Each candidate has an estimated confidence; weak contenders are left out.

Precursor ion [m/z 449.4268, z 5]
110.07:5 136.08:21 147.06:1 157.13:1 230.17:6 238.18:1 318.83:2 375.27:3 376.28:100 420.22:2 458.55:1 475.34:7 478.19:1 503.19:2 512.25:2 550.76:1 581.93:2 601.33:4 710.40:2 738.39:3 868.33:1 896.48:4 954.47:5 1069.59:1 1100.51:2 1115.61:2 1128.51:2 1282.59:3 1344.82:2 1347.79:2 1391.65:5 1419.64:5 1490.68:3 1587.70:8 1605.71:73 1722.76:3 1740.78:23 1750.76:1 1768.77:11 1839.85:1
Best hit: (+229.16)-HYAHTDC(+71.04)PGHADYVK(+229.16) - 0.99
Chemical formula: C94[13C]8H149N25[15N]2O28S
Precursor error: -0.8 ppm
Matched intensity: 91%
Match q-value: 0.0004
From protein: Elongation factor Tu, mitochondrial (Tufm, Q8BFR5)
Protein positions: 121-135
Taxon: Mus musculus
Order not shown by the fragments: H1-A3, P8-G9
Fragment annotation:
immonium H: 110.07
immonium Y: 136.08
cleaved tag: 230.17
y2(2+): 238.18
b6(3+): 318.83
y1: 376.28
b5(2+): 420.22
y2: 475.34
b3: 601.33
a4: 710.40
b4: 738.39
b6: 954.47
a7: 1100.51
y8: 1115.61
b7: 1128.51
b9: 1282.59
a10: 1391.65
b10: 1419.64
b11: 1490.68
b12-18: 1587.70
b12: 1605.71
a13: 1740.78
b13-18: 1750.76
b13: 1768.77

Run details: Organism(s): Mus musculus. Conditions of this sample: material: brain myelin; mixed conditions: wild type and FA2H knockout at 6, 13 and 17 months. Peptides were produced with trypsin as the protease. MS used: LTQ Orbitrap Velos. The software merged each recognised isotope cluster into one peak at charge 1.